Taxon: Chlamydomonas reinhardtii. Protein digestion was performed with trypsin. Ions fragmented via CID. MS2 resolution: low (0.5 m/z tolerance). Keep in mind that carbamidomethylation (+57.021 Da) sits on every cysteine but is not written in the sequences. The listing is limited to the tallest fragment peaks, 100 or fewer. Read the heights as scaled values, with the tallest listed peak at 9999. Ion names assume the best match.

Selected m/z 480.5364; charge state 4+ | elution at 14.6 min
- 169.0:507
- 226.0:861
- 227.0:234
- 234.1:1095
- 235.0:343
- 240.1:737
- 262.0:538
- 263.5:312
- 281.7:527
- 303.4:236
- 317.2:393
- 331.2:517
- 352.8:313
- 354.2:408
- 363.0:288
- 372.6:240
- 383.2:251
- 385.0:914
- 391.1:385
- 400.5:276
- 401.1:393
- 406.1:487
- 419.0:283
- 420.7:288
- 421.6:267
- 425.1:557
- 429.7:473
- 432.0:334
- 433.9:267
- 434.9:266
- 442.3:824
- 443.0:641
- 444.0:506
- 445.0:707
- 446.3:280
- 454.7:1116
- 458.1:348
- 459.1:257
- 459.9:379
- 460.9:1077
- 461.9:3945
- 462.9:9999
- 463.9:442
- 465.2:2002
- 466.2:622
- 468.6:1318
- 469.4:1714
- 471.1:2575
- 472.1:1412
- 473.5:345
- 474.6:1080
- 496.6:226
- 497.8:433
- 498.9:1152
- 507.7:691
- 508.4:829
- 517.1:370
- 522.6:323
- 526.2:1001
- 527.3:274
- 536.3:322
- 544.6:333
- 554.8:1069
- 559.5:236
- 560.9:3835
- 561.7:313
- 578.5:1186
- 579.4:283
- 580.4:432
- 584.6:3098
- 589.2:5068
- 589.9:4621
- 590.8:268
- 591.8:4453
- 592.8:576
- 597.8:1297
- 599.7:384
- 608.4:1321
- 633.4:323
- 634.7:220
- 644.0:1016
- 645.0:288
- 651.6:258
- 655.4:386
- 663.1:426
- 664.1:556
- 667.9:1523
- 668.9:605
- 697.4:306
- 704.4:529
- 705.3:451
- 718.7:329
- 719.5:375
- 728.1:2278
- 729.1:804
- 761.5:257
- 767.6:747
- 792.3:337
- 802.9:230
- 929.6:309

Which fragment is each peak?
526.2 is y5, 644.0 is y13++, 728.1 is y15++, 560.9 is y17+++, 169.0 is b2, 240.1 is b3, 704.4 is b8, 929.6 is b10, 591.8 is b19+++, 508.4 is y5-H2O, 465.2 is b5 or b10++, 584.6 is y18+++ or b13++, 608.4 is y12++ or y19+++, 527.3 is y5 M+1

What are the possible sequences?
PAAPQPAAPKPAAPKPGPKK, probability 99%

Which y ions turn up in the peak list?
y5, y13, y15 and y17.

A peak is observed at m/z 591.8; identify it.
The ion b19+++ gives the peak at m/z 591.8; it corresponds to the first 19 residues (PAAPQPAAPKPAAPKPGPK), charge 3+.

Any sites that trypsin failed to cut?
The sequence shows 1: after K19.

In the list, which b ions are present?
b2, b3, b8, b10 and b19.